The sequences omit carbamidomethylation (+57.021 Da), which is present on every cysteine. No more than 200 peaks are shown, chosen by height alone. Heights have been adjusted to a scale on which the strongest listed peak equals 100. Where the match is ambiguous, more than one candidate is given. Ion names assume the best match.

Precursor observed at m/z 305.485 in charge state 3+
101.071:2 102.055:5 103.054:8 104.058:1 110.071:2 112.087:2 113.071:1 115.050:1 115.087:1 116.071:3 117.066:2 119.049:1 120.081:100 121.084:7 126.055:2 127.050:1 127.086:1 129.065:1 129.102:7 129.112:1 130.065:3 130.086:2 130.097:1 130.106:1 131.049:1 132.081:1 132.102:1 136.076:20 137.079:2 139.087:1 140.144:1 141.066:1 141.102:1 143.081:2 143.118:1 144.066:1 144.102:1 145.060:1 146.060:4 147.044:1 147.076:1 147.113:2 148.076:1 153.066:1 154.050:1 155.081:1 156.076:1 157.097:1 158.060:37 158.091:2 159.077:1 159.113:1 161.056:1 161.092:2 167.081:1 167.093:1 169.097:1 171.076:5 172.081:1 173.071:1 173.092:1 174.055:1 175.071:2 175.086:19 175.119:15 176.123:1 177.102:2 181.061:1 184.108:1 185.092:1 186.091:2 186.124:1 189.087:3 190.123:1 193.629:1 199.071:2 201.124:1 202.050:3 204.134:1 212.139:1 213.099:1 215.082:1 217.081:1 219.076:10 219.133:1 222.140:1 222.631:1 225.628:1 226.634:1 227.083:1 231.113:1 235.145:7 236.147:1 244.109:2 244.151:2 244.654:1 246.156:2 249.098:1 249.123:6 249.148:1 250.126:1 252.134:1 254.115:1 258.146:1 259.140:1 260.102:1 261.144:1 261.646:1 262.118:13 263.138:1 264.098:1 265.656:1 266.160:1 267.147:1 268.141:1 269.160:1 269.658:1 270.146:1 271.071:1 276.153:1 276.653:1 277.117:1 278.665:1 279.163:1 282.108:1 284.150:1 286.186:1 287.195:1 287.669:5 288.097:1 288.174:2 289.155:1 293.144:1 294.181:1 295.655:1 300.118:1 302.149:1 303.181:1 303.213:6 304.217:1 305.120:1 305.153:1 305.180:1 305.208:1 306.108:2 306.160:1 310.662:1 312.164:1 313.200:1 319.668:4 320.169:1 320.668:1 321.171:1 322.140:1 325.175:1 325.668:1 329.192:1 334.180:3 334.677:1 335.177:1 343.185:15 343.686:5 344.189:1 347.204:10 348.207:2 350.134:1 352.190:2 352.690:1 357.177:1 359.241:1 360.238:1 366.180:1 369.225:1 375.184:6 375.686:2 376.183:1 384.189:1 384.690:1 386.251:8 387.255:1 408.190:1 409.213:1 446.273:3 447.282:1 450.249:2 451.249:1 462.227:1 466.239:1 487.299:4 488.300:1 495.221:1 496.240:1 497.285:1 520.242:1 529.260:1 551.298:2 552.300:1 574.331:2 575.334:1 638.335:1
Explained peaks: y1 +R (175.119) | y2 +K (303.213) | y3 +M[Oxidation] (450.249) | y3 2+ (225.628) | y4 +T (551.298) | y4 2+ (276.153) | y5 +S (638.335) | y5 2+ (319.668) | y6 2+ +E (384.189) | b2 +FE (277.117) | y1-NH3 (158.091) | y2-NH3 (286.186) | y3-CH4SO (386.251) | y3-CH4SO 2+ (193.629) | y4-CH4SO (487.299) | y4-CH4SO 2+ (244.151) | y4-H2O 2+ (267.147) | y5-CH4SO (574.331) | y5-CH4SO 2+ (287.669) | y5-H2O 2+ (310.662) | y6-CH4SO 2+ (352.190) | y6-H2O 2+ (375.184) | a2 (249.123) | prec-CH4SO 3+ (284.150) | Imm-E (102.055) | Imm-R-NH3 (112.087) | Imm-F (120.081) | Imm-R (129.112) | Imm-F 13C (121.084) | y1 13C (176.123) | y4-CH4SO 2+ 13C (244.654) | a2 13C (250.126) | y4 2+ 13C (276.653) | y5-CH4SO 2+ 13C (288.174) | y2 13C (304.217) | y5 2+ 13C (320.169) | y5 2+ 13C2 (320.668) | y6-CH4SO 2+ 13C (352.690) | y6-H2O 2+ 13C (375.686) | y6-H2O 2+ 13C2 (376.183) | y6 2+ 13C (384.690) | y3-CH4SO 13C (387.255) | y3 13C (451.249) | y4-CH4SO 13C (488.300) | y4 13C (552.300) | y5-CH4SO 13C (575.334)
Interpretation: FESTM[Oxidation]KR (99%)
Cleavages seen: 6 of 6
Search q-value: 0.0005
Protein match: Caspase-14 (CASP14, P31944)
Position in protein: 48-54
Organism: Homo sapiens
Neutral mass: 913.433 Da
Stretches of unproven order: none

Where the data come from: The material is from Homo sapiens. Cleaved with trypsin. Instrument: Q Exactive; fragmentation: HCD.